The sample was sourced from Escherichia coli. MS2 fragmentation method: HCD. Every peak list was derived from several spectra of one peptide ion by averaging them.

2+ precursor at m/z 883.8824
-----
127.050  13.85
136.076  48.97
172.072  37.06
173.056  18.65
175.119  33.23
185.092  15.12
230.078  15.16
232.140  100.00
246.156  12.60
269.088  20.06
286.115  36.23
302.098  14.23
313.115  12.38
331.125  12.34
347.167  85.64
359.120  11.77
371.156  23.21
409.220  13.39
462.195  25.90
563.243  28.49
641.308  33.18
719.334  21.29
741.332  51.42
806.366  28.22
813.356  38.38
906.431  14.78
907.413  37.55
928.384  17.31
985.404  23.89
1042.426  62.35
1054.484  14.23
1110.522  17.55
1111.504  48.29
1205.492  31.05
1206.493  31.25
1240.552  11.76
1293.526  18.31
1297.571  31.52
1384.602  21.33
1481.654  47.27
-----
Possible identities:
1. NGNPSGEGFTSGVTN(deam)N(deam)GR: 0.99
Molecular formula: C70H107N23O31 | Monoisotopic mass: 1765.7503 Da | Share of listed intensity explained: 63% | Backbone bonds with an ion: 15 of 17 | Protein: Outer membrane porin C (ompC, P06996) | Residues whose order the peaks leave open: N1-G2, G12-V13
Peak labels: 175.12: y1 +R, 232.14: y2 +G, 347.17: y3 +N(deam), 462.20: y4 +N(deam), 563.24: y5 +T, 719.33: y7 +GV, 806.37: y8 +S, 907.41: y9 +T, 1054.48: y10 +F, 1111.50: y11 +G, 1240.55: y12 +E, 1297.57: y13 +G, 1384.60: y14 +S, 1481.65: y15 +P, 741.33: y15++, 172.07: b2 +NG, 286.12: b3 +N, 269.09: b3-NH3, 173.06: internal-N(deam)G, 185.09: internal-PS, 331.13: internal-SGEG, 371.16: internal-PSGE